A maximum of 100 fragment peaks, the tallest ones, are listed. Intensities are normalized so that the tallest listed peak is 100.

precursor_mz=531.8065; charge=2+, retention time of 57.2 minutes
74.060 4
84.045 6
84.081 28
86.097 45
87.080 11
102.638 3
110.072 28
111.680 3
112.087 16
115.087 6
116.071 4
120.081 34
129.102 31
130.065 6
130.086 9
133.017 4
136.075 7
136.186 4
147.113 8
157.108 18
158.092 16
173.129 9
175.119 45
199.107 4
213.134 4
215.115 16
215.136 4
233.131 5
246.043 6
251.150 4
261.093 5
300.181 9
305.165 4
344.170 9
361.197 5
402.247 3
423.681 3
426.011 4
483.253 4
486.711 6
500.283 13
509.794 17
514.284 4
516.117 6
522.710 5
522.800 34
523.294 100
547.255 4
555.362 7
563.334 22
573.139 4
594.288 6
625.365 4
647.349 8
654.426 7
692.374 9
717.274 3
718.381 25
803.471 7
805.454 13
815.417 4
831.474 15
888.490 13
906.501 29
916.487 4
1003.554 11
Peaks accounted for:
175.119  y1
563.334  y5
692.374  y6
805.454  y7
906.501  y8
500.283  b4
647.349  b5
718.381  b6
831.474  b7
888.490  b8
157.108  y1-H2O
158.092  y1-NH3
215.115  y2-NH3
483.253  b4-NH3
803.471  a7
522.800  precursor-H2O++
523.294  precursor-NH3++
74.060  T immonium
84.045  E-H2O immonium
86.097  L/I immonium
112.087  R-NH3 immonium
120.081  F immonium
Interpretation: RTIEFAIGR
Conf.: almost certain, 99%
Modified residues: none; Molecular formula: C47H79N15O13; Cleavages seen: 8 of 8; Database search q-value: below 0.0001; Protein match: Spore cortex lytic enzyme (BATR1942_00375, A0ABN3Z4V8); Location: 296-304; Taxon: Bacillus atrophaeus; Neutral mass: 1061.598 Da

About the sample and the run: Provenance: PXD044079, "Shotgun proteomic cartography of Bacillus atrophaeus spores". Source organism: Bacillus atrophaeus ATCC 9372. Experimental condition: strain: ATCC 9372; material: spores; extract: SDS-PAGE single band, trypsin digest. The digest was prepared with trypsin. Spectrometer: Q Exactive HF.